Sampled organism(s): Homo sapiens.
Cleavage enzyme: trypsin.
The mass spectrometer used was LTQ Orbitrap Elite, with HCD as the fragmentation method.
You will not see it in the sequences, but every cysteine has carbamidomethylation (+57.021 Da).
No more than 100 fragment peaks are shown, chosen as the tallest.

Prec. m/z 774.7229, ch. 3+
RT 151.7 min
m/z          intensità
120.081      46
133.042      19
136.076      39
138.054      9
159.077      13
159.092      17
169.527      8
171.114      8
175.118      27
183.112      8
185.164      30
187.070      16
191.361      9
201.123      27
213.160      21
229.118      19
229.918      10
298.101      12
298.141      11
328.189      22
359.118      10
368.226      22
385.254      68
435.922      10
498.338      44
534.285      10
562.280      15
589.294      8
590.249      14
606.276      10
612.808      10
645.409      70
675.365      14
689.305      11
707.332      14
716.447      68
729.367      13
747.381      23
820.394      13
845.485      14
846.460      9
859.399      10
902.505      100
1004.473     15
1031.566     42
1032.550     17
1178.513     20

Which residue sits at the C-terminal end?
Arginine, written R.

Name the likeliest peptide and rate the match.
  VLDYDTLGADDLEGEAFLPLR, probability 0.99

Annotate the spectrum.
| m/z | ion |
|---|---|
| 120.08 | F immonium |
| 136.08 | Y immonium |
| 159.08 | internal-AD-CO |
| 171.11 | internal-LG |
| 175.12 | y(1) |
| 185.16 | a(2) |
| 187.07 | internal-AD |
| 201.12 | internal-LD-CO |
| 213.16 | b(2) |
| 229.12 | internal-LD |
| 328.19 | b(3) |
| 359.12 | internal-GADD |
| 368.23 | y(3)-NH3 |
| 385.25 | y(3) |
| 498.34 | y(4) |
| 606.28 | b(5) |
| 645.41 | y(5) |
| 689.31 | b(6)-H2O |
| 707.33 | b(6) |
| 716.45 | y(6) |
| 820.39 | b(7) |
| 845.49 | y(7) |
| 902.51 | y(8) |
| 1031.57 | y(9) |
| 1178.51 | b(11) |